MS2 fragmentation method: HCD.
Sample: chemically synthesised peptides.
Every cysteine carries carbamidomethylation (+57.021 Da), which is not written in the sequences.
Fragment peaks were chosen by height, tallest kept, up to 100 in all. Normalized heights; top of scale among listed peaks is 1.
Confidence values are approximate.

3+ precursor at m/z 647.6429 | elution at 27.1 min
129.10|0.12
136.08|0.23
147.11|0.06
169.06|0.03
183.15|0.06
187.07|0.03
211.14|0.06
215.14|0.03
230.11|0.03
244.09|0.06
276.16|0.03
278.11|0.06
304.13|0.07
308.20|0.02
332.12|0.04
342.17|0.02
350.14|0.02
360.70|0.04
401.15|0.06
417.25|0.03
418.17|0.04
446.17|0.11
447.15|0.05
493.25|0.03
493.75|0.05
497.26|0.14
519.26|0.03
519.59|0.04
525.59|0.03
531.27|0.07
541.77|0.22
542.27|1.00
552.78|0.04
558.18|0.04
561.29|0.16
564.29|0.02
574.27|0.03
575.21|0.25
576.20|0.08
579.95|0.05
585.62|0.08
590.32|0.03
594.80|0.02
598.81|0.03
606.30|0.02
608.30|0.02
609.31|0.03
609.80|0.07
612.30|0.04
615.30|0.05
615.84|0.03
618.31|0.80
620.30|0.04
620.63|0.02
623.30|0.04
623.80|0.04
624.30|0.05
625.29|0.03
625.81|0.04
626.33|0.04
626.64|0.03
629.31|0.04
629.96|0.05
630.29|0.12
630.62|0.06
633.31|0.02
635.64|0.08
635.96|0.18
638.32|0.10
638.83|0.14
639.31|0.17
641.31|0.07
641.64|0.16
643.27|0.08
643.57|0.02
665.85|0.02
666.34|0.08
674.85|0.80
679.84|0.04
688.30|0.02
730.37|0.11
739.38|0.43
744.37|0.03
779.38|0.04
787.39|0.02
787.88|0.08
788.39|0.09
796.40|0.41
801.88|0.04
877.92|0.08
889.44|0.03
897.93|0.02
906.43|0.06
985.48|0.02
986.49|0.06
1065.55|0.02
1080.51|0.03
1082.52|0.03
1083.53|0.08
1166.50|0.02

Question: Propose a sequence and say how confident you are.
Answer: EGYNELNQCLRTTQSK
Match probability: 99%
Alternatives: -

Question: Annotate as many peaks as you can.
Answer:
y(1)	147.11
y(5)	564.29
y(6)^2	360.70
y(7)^2	417.25
y(8)^2	497.26
y(9)^2	561.29
y(10)^2	618.31
y(11)^2	674.85
y(12)^2	739.38
y(13)^2	796.40
y(13)^3	531.27
y(14)^2	877.92
y(14)^3	585.62
y(15)^2	906.43
b(2)	187.07
b(3)	350.14
y(1)-18	129.10
y(9)-17^2	552.78
y(10)-18^2	609.31
y(10)-17^2	609.80
y(11)-18^2	665.85
y(11)-17^2	666.34
y(12)-18^2	730.37
y(13)-18^2	787.39
y(13)-17^2	787.88
y(15)-17^2	897.93
b(2)-18	169.06
b(3)-18	332.12
b(4)-18	446.17
b(4)-17	447.15
b(5)-18	575.21
b(5)-17	576.20
prec-18^3	641.64
int TQ	230.11
int NE	244.09
int YN	278.11
Y immonium	136.08
y(13)-17^2 13C	788.39